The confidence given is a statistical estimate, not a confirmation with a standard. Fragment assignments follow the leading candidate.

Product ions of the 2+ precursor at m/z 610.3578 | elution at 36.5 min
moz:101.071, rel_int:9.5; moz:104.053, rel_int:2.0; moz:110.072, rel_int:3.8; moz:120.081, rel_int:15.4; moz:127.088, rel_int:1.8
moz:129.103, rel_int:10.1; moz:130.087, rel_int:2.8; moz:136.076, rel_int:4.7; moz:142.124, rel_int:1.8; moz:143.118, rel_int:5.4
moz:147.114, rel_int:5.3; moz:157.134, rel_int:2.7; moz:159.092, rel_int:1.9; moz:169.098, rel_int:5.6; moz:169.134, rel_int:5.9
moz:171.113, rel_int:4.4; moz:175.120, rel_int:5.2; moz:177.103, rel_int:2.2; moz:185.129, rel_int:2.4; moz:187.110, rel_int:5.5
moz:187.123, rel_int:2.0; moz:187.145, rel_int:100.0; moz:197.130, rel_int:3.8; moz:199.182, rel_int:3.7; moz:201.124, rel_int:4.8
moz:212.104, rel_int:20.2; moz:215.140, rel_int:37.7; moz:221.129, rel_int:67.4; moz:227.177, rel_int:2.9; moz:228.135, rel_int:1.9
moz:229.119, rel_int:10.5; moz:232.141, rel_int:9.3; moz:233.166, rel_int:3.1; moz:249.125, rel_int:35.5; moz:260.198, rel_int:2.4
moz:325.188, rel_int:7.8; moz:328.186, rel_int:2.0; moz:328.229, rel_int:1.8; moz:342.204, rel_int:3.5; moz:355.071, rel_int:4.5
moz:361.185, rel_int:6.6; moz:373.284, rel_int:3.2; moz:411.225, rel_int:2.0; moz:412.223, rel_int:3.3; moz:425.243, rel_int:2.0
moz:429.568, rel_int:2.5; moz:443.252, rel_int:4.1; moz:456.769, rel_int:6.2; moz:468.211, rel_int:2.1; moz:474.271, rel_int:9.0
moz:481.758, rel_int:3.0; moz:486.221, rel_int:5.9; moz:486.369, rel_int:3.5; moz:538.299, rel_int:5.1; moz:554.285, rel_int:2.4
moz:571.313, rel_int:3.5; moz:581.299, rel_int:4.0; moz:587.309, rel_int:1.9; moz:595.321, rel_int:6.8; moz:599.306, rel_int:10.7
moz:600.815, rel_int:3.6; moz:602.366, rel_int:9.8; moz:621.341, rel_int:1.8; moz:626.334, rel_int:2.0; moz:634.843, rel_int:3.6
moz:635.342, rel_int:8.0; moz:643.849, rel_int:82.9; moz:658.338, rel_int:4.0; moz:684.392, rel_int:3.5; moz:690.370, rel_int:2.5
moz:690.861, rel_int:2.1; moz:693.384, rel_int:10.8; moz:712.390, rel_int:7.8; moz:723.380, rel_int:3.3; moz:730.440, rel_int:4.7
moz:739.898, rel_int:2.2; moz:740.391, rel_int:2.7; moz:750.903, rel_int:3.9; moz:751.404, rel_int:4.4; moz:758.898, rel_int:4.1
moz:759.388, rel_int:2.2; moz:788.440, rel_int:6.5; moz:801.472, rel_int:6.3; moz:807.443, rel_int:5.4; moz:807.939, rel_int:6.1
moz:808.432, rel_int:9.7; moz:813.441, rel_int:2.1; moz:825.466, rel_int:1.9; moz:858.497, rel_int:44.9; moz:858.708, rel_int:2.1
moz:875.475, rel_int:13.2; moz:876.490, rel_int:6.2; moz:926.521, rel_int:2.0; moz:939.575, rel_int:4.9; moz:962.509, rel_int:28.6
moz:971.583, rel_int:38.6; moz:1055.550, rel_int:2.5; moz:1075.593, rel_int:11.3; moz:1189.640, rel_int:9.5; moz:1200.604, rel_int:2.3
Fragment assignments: 147.114 y_1; 260.198 y_2; 373.284 y_3; 486.369 y_4; 730.440 y_6; 801.472 y_7; 858.497 y_8; 971.583 y_9; 249.125 b_2; 129.103 y_1-H2O; 130.087 y_1-NH3; 221.129 a_2; 342.204 int(DLL); 120.081 imm F
Matches:
- TFLGAEDLLIK: 0.50
- TFLGAEDLLLK: 0.50
The sequence fits with Ile and with Leu.
Apparently also in the isolation window: TLLDVPNLSSWKIEGR, charge 3, m/z 610.01; its peaks: 175.120 y_1; 215.140 b_2; 232.141 y_2; 361.185 y_3; 443.252 b_4; 474.271 y_4; 602.366 y_5; 788.440 y_6; 875.475 y_7; 962.509 y_8; 1075.593 y_9; 1189.640 y_10

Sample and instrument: The study covers Nitratidesulfovibrio vulgaris str. Hildenborough and Methanococcus maripaludis S2. Conditions of this sample: material: whole cells; medium: CCMA medium, anaerobic, 37 °C; time: stationary phase. The sample was digested using trypsin. Mass spectrometer: Orbitrap Exploris 480. Fragmentation method: HCD.